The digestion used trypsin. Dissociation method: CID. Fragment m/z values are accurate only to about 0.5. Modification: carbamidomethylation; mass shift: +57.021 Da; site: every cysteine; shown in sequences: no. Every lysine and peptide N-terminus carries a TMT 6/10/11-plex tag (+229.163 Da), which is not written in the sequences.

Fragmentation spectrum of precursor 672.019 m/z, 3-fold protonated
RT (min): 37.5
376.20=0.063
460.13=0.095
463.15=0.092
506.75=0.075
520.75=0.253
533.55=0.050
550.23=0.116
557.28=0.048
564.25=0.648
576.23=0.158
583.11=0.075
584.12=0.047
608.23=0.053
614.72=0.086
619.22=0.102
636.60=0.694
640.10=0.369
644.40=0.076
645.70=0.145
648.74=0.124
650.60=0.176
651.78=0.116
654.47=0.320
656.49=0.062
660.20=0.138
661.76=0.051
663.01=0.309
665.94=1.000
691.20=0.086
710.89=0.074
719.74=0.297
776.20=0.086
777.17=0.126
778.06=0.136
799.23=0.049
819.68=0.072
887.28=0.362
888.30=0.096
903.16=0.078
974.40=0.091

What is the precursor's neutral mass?
2013.035 Da, calculated as (m/z − 1.00728) × 3.

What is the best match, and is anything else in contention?
NGVNCEHSPVDLSK
Conf.: 0.99

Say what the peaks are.
- 376.20: y1
- 463.15: y2
- 520.75: b7 2+
- 564.25: b8 2+
- 576.23: y3
- 665.94: parent-H2O 3+
- 691.20: y4
- 710.89: b11-H2O 2+
- 719.74: b11 2+
- 776.20: b12 2+
- 819.68: b13 2+
- 887.28: y6
- 888.30: y6 13C
- 903.16: b6
- 974.40: y7

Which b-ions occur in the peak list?
b6, b7, b8, b11, b12 and b13.